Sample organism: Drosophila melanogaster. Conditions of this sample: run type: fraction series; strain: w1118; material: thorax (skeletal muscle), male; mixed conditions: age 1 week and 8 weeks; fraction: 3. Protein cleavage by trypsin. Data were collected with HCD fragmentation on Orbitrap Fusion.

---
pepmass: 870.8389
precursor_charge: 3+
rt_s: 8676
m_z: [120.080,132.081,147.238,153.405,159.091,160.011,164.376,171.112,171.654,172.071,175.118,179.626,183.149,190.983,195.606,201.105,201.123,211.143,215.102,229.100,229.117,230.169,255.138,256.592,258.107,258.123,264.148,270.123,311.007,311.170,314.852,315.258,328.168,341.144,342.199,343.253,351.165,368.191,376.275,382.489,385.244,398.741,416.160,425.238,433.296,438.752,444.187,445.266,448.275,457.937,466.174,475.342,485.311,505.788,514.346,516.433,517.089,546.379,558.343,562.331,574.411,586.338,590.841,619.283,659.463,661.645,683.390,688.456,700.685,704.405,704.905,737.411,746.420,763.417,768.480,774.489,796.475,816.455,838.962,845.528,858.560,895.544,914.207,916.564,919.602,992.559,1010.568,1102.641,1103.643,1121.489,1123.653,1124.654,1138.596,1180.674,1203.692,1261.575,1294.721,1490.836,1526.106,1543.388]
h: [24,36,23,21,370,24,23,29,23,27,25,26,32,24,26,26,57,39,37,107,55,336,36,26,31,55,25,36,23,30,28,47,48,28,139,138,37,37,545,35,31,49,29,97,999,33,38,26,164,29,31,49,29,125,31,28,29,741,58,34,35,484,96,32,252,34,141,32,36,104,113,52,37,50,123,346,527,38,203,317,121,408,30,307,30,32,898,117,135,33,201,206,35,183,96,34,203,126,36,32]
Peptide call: (tmt)-LNEPIVDLGNLTWAADIIGK(tmt)
P(correct): 0.90
Competing matches: none
Modifications: a TMT 6/10/11-plex tag on the N-terminus and a TMT 6/10/11-plex tag on K20
Formula: C114[13C]8H198N26[15N]2O34
Calculated mass: 2609.4834 Da
Share of listed intensity explained: 77%
Cleavages seen: 18 of 19
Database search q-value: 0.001
From protein: CG12780 protein (CG12780, A0ZWY3)
Protein positions: 38-57
Protein's organism: Drosophila melanogaster
Peaks accounted for: 159.091 imm(W), 171.112 LG internal, 172.071 GN internal, 183.149 PI-CO internal, 201.123 DL-CO internal, 211.143 PI internal, 215.102 VD internal, 229.117 DL internal, 230.169 intact tag, 258.107 AAD internal, 258.123 WA internal, 315.258 a1, 341.144 NEP internal, 342.199 DII internal, 343.253 b1, 376.275 y1, 425.238 PIVD internal, 433.296 y2, 444.187 WAAD internal, 546.379 y3, 558.343 a3, 586.338 b3, 659.463 y4, 683.390 b4, 768.480 a5, 774.489 y5, 796.475 b5, 845.528 y6, 895.544 b6, 916.564 y7, 992.559 b7-H2O, 1010.568 b7, 1102.641 y8, 1103.643 y8 iso1, 1123.653 b8, 1124.654 b8 iso1, 1180.674 b9, 1203.692 y9, 1294.721 b10, 1490.836 b12-H2O